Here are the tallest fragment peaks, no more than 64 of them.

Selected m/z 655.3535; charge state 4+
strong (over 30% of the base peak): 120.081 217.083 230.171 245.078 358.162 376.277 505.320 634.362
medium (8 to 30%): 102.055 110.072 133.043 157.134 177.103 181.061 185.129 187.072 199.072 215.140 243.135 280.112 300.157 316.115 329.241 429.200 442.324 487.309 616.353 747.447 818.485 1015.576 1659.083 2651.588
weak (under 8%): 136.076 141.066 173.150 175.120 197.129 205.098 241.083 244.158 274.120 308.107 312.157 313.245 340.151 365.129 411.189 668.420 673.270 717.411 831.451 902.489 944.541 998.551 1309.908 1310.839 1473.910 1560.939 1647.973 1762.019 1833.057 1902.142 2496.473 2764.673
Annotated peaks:
376.277	y1 +K(tmt)
505.320	y2 +E
634.362	y3 +E
747.447	y4 +L
818.485	y5 +A
1473.910	y10
1560.939	y11 +S
1647.973	y12 +S
1762.019	y13 +N
1833.057	y14 +A
245.078	b2 +DE
358.162	b3 +L
429.200	b4 +A
673.270	b6 +DE
487.309	y2-H2O
244.158	y2-H2O^2+
616.353	y3-H2O
340.151	b3-H2O
411.189	b4-H2O
217.083	a2
157.134	internal-LA-CO
185.129	internal-LA
187.072	internal-AD
215.140	internal-EL-CO
243.135	internal-EL
300.157	internal-LAD
316.115	internal-ADE
102.055	immonium E
230.171	whole tag
Putative peptide: DELADEIANSSGK(tmt)GALALEEK(tmt), 99%
Mods: a TMT 6/10/11-plex tag on K13 and a TMT 6/10/11-plex tag on K21; Molecular formula: C106[13C]8H190N26[15N]2O41; Monoisotopic mass: 2617.3852 Da; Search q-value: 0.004; From protein: Myosin-9 (MYH9, P35579); Residues: 1704-1724; Precursor neutral mass: 2617.385 Da; Stretches of unproven order: D1-E2, D5-E6, G12-L16

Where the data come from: The sample comes from Homo sapiens. Sample conditions: strain: iPSC line with NKX2-1 GFP and SFTPC tdTomato reporters; material: iPSC-derived alveolar epithelial type 2 cells; genotype: doxycycline-inducible KRAS G12D in AAVS1; extract: whole proteome; tmt mix: doxycycline vs vehicle. The proteins were cleaved with trypsin. Note that the instrument was Q Exactive HF-X. Charge deconvolution was applied to those fragments whose charge was readable.